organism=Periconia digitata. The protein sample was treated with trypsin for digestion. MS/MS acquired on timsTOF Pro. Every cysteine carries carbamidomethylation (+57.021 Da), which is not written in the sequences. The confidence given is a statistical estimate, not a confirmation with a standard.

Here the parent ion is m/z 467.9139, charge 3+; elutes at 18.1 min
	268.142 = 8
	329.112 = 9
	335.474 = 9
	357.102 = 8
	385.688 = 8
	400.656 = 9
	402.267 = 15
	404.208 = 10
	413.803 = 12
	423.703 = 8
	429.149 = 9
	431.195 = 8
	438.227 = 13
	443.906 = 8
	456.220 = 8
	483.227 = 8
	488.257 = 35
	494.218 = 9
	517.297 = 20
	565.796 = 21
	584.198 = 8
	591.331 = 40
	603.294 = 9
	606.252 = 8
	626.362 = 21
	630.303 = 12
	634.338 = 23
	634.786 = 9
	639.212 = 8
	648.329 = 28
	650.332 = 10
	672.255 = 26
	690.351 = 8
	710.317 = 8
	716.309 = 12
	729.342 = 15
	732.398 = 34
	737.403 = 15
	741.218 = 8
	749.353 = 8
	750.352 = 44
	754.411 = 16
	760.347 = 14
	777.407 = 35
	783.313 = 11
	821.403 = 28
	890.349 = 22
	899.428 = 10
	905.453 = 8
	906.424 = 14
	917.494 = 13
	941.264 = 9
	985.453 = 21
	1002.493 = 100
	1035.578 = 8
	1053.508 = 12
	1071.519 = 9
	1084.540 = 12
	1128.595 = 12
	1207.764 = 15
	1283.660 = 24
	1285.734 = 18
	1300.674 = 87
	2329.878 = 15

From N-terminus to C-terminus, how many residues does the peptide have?
13 residues.

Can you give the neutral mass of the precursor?
1400.720 Da, the result of (m/z minus 1.00728) times 3.

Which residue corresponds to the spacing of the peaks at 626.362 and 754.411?
Peak-to-peak difference 128.049; matches glutamine (Q), residue mass 128.059.

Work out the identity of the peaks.
402.267 is y4, 517.297 is y5, 648.329 is y6, 905.453 is y8, 1002.493 is y9, 565.796 is y10^2+, 1300.674 is y12, 626.362 is b6, 754.411 is b7, 1071.519 is b10, 985.453 is y9-NH3, 1283.660 is y12-NH3, 1053.508 is b10-H2O, 431.195 is int. MDAL

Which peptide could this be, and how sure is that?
{"TGLKPEQMDALAK": 0.99}

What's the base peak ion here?
m/z 1002.493 represents y9, namely the last 9 residues (PEQMDALAK), charge 1+.

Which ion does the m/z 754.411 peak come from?
Ion: b7. m/z: 754.411. Corresponds to the first 7 residues (TGLKPEQ), charge 1+.

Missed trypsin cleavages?
Zero.

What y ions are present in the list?
y4, y5, y6, y8, y9, y10 and y12.